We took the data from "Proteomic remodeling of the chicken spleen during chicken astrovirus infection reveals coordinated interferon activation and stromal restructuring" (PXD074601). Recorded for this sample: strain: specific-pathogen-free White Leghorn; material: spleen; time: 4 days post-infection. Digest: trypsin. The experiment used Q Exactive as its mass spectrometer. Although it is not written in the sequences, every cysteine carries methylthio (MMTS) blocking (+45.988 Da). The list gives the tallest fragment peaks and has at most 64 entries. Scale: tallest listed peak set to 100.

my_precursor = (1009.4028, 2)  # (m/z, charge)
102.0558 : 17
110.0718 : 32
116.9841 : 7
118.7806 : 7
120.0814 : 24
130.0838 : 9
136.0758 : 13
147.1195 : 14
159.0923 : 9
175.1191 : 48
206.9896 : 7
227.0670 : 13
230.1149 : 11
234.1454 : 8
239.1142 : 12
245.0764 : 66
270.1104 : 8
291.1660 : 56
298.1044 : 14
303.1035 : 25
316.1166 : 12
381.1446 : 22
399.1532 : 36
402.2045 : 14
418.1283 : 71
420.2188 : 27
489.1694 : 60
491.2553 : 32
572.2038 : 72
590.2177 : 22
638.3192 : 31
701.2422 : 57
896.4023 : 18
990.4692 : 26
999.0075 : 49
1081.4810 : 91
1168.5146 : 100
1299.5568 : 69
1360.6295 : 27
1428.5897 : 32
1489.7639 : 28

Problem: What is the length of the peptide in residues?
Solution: Peptide length = 19 residues.

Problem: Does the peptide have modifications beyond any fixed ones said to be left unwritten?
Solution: Yes. The peptide carries the following: acetylation on the N-terminus.

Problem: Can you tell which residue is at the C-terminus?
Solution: It is lysine (K).

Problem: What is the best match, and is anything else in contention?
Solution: [Acetyl]-MEDATEMSGGAEEFAEGSK
Match probability: 99%

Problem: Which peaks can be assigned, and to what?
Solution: 102.0558 [imm(E)], 120.0814 [imm(F)], 130.0838 [y1-17], 227.0670 [int. ED-18], 234.1454 [y2], 245.0764 [int. ED], 291.1660 [y3], 298.1044 [int. EDA-18], 303.1035 [b2], 316.1166 [int. EDA], 402.2045 [y4-18], 418.1283 [b3], 489.1694 [b4], 491.2553 [y5], 572.2038 [b5-18], 590.2177 [b5], 638.3192 [y6], 701.2422 [b6-18], 896.4023 [y8], 1081.4810 [y11], 1168.5146 [y12], 1299.5568 [y13], 1428.5897 [y14]

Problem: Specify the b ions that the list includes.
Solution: b2, b3, b4 and b5.

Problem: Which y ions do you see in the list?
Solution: y2, y3, y5, y6, y8, y11, y12, y13 and y14.

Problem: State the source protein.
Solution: Heterogeneous nuclear ribonucleoprotein D-like (HNRNPDL, Q5ZI72), residues 1 to 19.

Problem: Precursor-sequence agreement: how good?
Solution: Referenced to the computed m/z of 1009.4037, the error is -0.9 ppm.